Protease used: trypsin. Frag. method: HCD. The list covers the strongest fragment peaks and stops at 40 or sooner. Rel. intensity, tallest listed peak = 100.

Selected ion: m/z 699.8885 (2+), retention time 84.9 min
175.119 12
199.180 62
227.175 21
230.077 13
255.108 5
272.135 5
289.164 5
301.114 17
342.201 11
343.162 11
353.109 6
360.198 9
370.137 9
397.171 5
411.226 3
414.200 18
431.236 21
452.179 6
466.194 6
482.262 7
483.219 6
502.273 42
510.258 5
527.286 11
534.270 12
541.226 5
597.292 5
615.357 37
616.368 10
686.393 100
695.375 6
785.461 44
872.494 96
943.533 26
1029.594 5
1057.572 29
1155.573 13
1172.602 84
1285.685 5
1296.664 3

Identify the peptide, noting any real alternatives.
IIDNASVAIAAANR 0.99

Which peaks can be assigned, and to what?
175.119 (y1), 289.164 (y2), 360.198 (y3), 431.236 (y4), 502.273 (y5), 615.357 (y6), 686.393 (y7), 785.461 (y8), 872.494 (y9), 943.533 (y10), 1057.572 (y11), 1172.602 (y12), 1285.685 (y13), 227.175 (b2), 342.201 (b3), 527.286 (b5), 272.135 (y2-NH3), 1155.573 (y12-NH3), 510.258 (b5-NH3), 597.292 (b6-NH3), 695.375 (b7-H2O), 199.180 (a2), 230.077 (int DN), 301.114 (int DNA), 343.162 (int IDN), 414.200 (int IDNA)

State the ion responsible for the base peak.
At m/z 686.393: y7, corresponding to the last 7 residues (AIAAANR), charge 1+.

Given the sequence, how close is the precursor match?
Theoretical m/z = 699.8886, thus error = -0.2 ppm.

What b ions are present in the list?
b2, b3 and b5.